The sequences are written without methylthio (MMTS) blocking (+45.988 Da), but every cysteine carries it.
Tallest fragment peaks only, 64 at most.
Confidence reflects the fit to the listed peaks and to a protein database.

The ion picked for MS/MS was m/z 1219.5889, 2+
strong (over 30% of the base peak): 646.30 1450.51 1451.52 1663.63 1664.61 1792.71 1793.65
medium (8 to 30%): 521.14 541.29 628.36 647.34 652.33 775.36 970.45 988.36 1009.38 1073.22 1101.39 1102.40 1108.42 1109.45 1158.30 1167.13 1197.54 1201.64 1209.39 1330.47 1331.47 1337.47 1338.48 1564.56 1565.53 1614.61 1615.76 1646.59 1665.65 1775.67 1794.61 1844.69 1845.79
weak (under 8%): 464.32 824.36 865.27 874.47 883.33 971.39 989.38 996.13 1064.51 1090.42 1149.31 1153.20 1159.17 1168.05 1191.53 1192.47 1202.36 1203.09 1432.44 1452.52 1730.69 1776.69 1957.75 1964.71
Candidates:
  YSMVIDDGKVTQLNVEPDGTGLS | 0.99
Modified residues: none
Molecular formula: C104H168N26O39S
Precursor mass error: -2.1 ppm
Bond coverage: 13 of 22
Protein match: Peroxiredoxin-5 (BEMITA_LOCUS13945, A0A9P0AQ96)
Neutral mass: 2437.163 Da
Termini: one end was not made by the enzyme
Residues the ladder does not order: Y1-V4, G8-K9, P17-L22
Ions assigned: y7 646.30, y8 775.36, y10 988.36, y11 1101.39, y13 1330.47, y16 1614.61, y17²⁺ 865.27, y18 1844.69, y19 1957.75, b7 824.36, b9 1009.38, b10 1108.42, b11 1209.39, b12 1337.47, b13 1450.51, b14 1564.56, b15 1663.63, b16 1792.71, b22²⁺ 1167.13, y19-H2O²⁺ 970.45, b10-H2O 1090.42, b11-H2O 1191.53, b13-H2O 1432.44, b15-NH3 1646.59, b16-NH3 1775.67, y7 13C 647.34, y10 13C 989.38, y11 13C 1102.40, b10 13C 1109.45, y13 13C 1331.47, b12 13C 1338.48, b13 13C 1451.52, b14 13C 1565.53, y16 13C 1615.76, b15 13C 1664.61, b16-NH3 13C 1776.69, b16 13C 1793.65, y18 13C 1845.79

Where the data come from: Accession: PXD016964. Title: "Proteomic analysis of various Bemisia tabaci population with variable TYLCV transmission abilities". The sample was taken from Bemisia tabaci. Conditions of this sample: material: whole adult insects; medium: cotton seedlings. Enzymatic digestion was performed using trypsin. The peptides were measured on LTQ Orbitrap Velos. Expect fragment mass errors of up to 0.5 m/z.